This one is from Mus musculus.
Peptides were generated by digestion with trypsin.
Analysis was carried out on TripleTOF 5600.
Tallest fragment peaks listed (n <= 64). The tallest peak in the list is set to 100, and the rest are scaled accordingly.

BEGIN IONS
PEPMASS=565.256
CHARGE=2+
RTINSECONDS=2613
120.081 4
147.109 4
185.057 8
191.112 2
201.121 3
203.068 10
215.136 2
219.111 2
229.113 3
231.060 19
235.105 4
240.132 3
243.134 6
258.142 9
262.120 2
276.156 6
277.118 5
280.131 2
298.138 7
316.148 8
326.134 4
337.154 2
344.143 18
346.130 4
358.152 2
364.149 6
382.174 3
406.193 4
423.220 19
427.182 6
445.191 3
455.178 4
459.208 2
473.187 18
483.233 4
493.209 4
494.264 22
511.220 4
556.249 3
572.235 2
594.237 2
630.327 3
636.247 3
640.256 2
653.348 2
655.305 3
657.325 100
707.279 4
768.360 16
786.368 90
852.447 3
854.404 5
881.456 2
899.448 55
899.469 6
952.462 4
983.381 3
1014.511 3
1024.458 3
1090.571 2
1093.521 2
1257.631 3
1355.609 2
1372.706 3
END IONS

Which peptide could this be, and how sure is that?
- DDLEYAFEK (0.99)

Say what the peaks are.
imm F at 120.081, a(2) at 203.068, int. LE-CO at 215.136, int. AF at 219.111, b(2) at 231.060, int. YA at 235.105, int. LE at 243.134, y(2)-H2O at 258.142, y(2) at 276.156, int. FE at 277.118, a(3) at 316.148, b(3)-H2O at 326.134, b(3) at 344.143, int. EYA at 364.149, int. YAF at 382.174, y(3)-NH3 at 406.193, y(3) at 423.220, a(4) at 445.191, b(4)-H2O at 455.178, b(4) at 473.187, y(4) at 494.264, prec-H2O²⁺ at 556.249, b(5) at 636.247, y(5) at 657.325, b(6) at 707.279, y(6)-H2O at 768.360, y(6) at 786.368, y(7)-H2O at 881.456, y(7) at 899.448, b(8) at 983.381

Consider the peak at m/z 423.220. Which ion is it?
The identity of the m/z 423.220 peak is y(3): the last 3 residues (FEK), charge 1+.